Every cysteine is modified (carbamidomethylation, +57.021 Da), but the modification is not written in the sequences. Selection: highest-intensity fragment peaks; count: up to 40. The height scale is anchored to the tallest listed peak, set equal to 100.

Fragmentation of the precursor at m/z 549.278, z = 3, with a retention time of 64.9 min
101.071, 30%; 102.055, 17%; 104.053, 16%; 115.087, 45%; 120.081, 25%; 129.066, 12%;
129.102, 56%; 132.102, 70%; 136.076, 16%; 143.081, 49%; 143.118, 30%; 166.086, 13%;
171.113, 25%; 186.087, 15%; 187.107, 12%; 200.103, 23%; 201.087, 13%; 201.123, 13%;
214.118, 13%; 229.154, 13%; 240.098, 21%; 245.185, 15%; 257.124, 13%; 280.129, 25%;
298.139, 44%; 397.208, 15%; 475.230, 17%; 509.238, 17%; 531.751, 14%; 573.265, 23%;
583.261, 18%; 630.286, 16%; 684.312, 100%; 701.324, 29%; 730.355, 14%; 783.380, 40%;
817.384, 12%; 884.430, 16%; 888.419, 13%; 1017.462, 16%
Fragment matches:
m/z 132.102: y1 +L
m/z 245.185: y2 +L
m/z 143.081: b2 +AA
m/z 214.118: b3 +A
m/z 730.355: b8
m/z 817.384: b9 +S
m/z 888.419: b10 +A
m/z 1017.462: b11 +E
m/z 509.238: b11^2
m/z 573.265: b12^2 +Q
m/z 701.324: b15^2 +AQG
m/z 115.087: a2
m/z 257.124: int AQG
m/z 101.071: imm Q
m/z 102.055: imm E
m/z 104.053: imm M
Matches:
- AAAEKAGMSAEQAQGLL (0.99)
Chemical formula: C68H116N20O25S
Monoisotopic mass: 1644.8141 Da
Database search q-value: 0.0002
From protein: Glutathione S-transferase kappa 1 (GSTK1, Q9Y2Q3)
Residues: 140-156
Precursor neutral mass: 1644.812 Da
Order not fixed by the main ion series: E4-M8, A13-G15

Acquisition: The sample was obtained from Homo sapiens. The sample: material: prefrontal cortex, sarkosyl-insoluble filament extract; clinical group: FTLD-TDP type C; extract: sarkosyl-insoluble, chymotrypsin digest; fraction: 2. enzyme=chymotrypsin. Mass spectrometer: Q Exactive Plus. Fragmentation method: HCD.